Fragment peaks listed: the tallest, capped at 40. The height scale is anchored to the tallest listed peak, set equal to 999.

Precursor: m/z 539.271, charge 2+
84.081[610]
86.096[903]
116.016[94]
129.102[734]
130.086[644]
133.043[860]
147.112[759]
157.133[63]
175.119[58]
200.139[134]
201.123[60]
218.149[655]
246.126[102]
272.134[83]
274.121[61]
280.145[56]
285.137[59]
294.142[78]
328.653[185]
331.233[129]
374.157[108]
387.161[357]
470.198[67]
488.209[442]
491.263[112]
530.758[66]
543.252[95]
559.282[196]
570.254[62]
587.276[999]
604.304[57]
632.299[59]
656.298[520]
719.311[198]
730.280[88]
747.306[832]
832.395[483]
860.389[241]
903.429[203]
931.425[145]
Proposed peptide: RDDTVC(cam)LAK
Confidence: 0.99
Molecular formula: C43H76N14O16S | Monoisotopic mass: 1076.5284 Da | Share of listed intensity explained: 90% | Cleavages seen: 7 of 8 | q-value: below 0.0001 | Protein: Serotransferrin (TF, P02787) | Precursor neutral mass: 1076.527 Da | Residues the ladder does not order: R1-D2
Fragment annotation: 147.112 = y1, 218.149 = y2, 331.233 = y3, 491.263 = y4, 272.134 = b2, 387.161 = b3, 488.209 = b4, 587.276 = b5, 294.142 = b5^2, 747.306 = b6, 374.157 = b6^2, 860.389 = b7, 931.425 = b8, 129.102 = y1-H2O, 130.086 = y1-NH3, 200.139 = y2-H2O, 201.123 = y2-NH3, 903.429 = y8-H2O, 470.198 = b4-H2O, 570.254 = b5-NH3, 285.137 = b5-H2O^2, 730.280 = b6-NH3, 559.282 = a5, 719.311 = a6, 832.395 = a7, 530.758 = p-NH3^2, 246.126 = internal C(cam)L-CO, 274.121 = internal C(cam)L, 84.081 = imm. K-NH3, 86.096 = imm. L/I, 133.043 = imm. C(cam)

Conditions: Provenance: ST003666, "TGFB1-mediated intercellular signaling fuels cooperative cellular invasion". Taxonomy: Homo sapiens. Conditioned media from leader and follower cultures; label-free LC-MS/MS proteomics on Orbitrap Fusion Lumos, searched against human UniProtKB/Swiss-Prot. Sample conditions: material: conditioned medium; strain: follower subpopulation. Digestion of the proteins employed trypsin. MS/MS on Thermo Orbitrap Fusion Lumos Tribrid, fragmentation by HCD.